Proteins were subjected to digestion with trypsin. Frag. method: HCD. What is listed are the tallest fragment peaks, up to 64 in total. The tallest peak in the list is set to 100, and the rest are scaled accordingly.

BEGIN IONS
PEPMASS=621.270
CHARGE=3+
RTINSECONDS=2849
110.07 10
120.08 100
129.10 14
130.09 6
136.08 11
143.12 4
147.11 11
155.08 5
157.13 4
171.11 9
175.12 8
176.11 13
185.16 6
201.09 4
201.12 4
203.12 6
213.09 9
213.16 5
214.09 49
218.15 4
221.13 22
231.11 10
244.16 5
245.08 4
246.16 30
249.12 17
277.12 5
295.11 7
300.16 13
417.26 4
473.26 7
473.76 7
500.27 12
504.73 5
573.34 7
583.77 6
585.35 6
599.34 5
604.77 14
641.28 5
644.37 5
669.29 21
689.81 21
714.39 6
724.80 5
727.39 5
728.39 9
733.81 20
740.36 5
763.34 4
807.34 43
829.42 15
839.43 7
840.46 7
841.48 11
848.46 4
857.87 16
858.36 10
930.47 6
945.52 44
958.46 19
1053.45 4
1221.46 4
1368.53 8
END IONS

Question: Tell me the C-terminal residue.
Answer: It is arginine (R).

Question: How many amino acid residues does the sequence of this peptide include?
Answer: Its length is 16 residues.

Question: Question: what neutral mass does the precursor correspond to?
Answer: From (m/z − 1.00728) × 3 we get 1860.788 Da.

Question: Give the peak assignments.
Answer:
  120.08 Imm-F
  807.34 y_14(2+)
  246.16 y_2
  221.13 a_2
  669.29 y_12(2+)
  733.81 y_13(2+)
  249.12 b_2
  857.87 y_15(2+)
  604.77 y_11(2+)
  231.11 b_2-H2O
  175.12 y_1
  504.73 y_9(2+)
  724.80 y_13-H2O(2+)
  277.12 int(FE)
  201.09 int(EA)

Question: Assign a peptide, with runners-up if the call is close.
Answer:
  FTFEEAEAECTSRDAR - 99%

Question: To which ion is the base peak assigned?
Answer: The m/z 120.08 peak is Imm-F, meaning the immonium ion of phenylalanine.

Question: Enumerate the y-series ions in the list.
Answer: y1, y2, y9, y11, y12, y13, y14 and y15.

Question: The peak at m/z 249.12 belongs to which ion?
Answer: At m/z 249.12 the ion is b_2, which denotes the first 2 residues (FT), charge 1+.

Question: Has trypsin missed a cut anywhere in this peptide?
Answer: 1, namely after R13.